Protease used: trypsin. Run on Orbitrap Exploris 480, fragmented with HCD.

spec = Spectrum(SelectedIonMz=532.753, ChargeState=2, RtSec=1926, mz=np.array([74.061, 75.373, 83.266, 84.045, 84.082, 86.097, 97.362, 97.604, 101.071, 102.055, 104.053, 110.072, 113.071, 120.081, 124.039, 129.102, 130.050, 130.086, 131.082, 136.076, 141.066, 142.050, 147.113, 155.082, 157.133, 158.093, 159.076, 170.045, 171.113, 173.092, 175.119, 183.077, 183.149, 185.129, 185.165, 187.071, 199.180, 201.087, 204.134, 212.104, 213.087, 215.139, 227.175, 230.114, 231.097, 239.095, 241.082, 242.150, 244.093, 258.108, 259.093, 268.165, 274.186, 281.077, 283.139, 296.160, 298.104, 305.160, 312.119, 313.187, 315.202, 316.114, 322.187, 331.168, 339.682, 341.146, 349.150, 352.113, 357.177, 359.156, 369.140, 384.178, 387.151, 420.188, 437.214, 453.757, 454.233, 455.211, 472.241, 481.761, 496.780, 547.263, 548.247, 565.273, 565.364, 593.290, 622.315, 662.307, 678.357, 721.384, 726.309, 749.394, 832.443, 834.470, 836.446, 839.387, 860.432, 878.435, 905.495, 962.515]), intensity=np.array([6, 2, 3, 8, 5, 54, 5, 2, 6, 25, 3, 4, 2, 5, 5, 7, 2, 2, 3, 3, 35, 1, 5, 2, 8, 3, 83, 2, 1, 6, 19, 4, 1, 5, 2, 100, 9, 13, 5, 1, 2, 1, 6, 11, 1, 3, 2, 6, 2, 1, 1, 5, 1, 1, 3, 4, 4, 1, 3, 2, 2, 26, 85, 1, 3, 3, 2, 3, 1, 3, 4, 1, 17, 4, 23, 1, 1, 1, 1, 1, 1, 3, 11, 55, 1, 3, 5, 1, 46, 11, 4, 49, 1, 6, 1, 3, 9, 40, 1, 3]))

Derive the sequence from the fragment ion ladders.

The precursor ion (m/z 532.753, charge 2+) has a neutral mass of 1063.491 Da.

y ions read from the C-terminal end; the starting point is water plus a proton (19.018):
y1 175.119: +156.101 = R
y2 322.187: +147.068 = F
y3 437.214: +115.027 = D
y4 565.273: +128.059 = Q
y5 678.357: +113.084 = L/I
y6 749.394: +71.037 = A
y7 878.435: +129.041 = E
Remainder from the last y ion to MH+: 186.06 = a gap that could be W, or A + D, or E + G

From the N-terminus, the b series, with one proton (1.007) as its origin:
b? 187.071: +186.064 = a gap that could be W, or A + D, or E + G
b? 316.114: +129.043 = E
b? 387.151: +71.037 = A

Together the steps give [186.064]EALQDFR, with each open stretch written as its mass. Read L as L or I.

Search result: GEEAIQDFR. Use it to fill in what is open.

Gap 186.064 -> GE (186.064)
Total: 1063.493 Da calculated, 1063.491 Da from the precursor.

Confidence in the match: 0.99
Annotation: y(1) +R = 175.12; y(2) +F = 322.19; y(3) +D = 437.21; y(4) +Q = 565.27; y(4)++ = 283.14; y(5) +I = 678.36; y(5)++ = 339.68; y(6) +A = 749.39; y(7) +E = 878.44; b(2) +GE = 187.07; b(3) +E = 316.11; b(4) +A = 387.15; y(1)-NH3 = 158.09; y(2)-NH3 = 305.16; y(3)-NH3 = 420.19; y(4)-H2O = 547.26; y(4)-NH3 = 548.25; y(5)-NH3++ = 331.17; y(7)-H2O = 860.43; b(3)-H2O = 298.10; b(4)-H2O = 369.14; a(2) = 159.08; a(4) = 359.16; internal-AI-CO = 157.13; internal-EA-CO = 173.09; internal-EA-H2O = 183.08; internal-AI = 185.13; internal-EA = 201.09; internal-EE-CO = 231.10; internal-EE-H2O = 241.08; internal-IQ = 242.15; internal-QD = 244.09; internal-EE = 259.09; internal-AIQ = 313.19; internal-IQD = 357.18; immonium E-H2O = 84.05; immonium L/I = 86.10; immonium Q = 101.07; immonium E = 102.06; immonium F = 120.08